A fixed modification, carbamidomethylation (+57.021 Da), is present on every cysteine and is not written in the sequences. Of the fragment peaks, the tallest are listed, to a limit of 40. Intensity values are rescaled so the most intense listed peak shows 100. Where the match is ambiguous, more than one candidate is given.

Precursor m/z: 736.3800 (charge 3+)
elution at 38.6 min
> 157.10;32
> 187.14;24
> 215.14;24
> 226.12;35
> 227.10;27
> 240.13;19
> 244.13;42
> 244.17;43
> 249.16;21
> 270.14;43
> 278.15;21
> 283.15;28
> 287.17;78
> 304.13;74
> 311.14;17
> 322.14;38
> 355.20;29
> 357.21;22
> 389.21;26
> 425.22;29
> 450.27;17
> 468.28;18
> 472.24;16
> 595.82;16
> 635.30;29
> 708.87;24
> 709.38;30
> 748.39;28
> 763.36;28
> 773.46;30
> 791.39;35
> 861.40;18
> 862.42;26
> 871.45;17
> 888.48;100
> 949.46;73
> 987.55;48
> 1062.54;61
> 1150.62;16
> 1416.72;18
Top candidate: [Carbamyl]-LYDKIDPEKLSVNSHFMK
Chance of being right: 99%
Competing matches: none found
PTMs: carbamylation on the N-terminus; Molecular formula: C99H155N25O30S; Theoretical neutral mass: 2206.1092 Da; Explained intensity: 35%; Species: Homo sapiens; Order taken from the database: Y2-D6, P7-E8, N13-H15, M17-K18
Ions assigned:
b1	157.10
y2	278.15
internal-PEK	355.20
internal-DKI	357.21
y3	425.22
internal-PEKL	468.28
internal-DKID	472.24
y10^2+	595.82
y12^2+	708.87
y12^2+ isotope	709.38
y6	763.36
b6	791.39
y7	862.42
y8	949.46
y9	1062.54

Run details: Organism: Homo sapiens. Experimental condition: material: lung tissue; clinical group: lung squamous cell carcinoma tumor; method: label-free LC-MS/MS, Q Exactive, basic reversed-phase fractionation; fraction: bRPLC fraction 06. The digestion used trypsin. The method of fragmentation was HCD.